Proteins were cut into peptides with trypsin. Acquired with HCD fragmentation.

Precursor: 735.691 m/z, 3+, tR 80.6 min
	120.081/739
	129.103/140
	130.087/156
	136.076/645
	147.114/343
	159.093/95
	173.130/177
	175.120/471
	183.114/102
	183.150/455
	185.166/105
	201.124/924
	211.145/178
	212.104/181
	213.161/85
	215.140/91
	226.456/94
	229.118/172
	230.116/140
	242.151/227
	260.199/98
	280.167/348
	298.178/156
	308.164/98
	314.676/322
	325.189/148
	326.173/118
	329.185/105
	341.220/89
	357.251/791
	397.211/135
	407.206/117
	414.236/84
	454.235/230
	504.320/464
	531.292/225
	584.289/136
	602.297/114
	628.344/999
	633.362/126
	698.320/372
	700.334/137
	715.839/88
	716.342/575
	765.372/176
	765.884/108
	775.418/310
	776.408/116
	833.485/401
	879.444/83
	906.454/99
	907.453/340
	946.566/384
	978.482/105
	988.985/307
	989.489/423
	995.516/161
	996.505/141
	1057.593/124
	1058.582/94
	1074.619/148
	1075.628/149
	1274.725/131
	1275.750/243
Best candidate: no confident match
Observed mass: 2204.051 Da